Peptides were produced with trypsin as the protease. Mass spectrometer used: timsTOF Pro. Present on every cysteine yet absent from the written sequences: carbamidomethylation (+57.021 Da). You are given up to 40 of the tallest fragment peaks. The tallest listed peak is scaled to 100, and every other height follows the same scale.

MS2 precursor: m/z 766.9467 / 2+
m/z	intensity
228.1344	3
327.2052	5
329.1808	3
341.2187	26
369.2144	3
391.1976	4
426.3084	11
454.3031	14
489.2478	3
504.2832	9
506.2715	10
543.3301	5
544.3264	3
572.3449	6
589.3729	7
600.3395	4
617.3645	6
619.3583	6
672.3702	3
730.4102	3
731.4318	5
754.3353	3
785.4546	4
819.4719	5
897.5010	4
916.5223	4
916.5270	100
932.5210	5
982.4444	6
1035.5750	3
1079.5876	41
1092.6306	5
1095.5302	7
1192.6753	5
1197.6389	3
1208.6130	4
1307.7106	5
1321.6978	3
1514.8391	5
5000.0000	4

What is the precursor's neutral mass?
Mass (neutral) 1531.879 Da, computed as (m/z − 1.00728) × 2.

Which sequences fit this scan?
  LLNIYPSLLPSFR - 98%

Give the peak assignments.
  228.1344 internal LN
  341.2187 b3
  391.1976 internal NIY
  426.3084 a4
  454.3031 b4
  489.2478 y4-NH3
  504.2832 internal LNIY
  506.2715 y4
  589.3729 a5
  600.3395 b5-NH3
  617.3645 b5
  619.3583 y5
  819.4719 y7
  897.5010 b8-NH3
  916.5270 y8
  1079.5876 y9
  1192.6753 y10
Probably mixed in: NVILIDLFTSDER/2 at m/z 767.91, with b3 327.2052, y6 754.3353, y8 982.4444, y9 1095.5302, y10 1208.6130, y11 1321.6978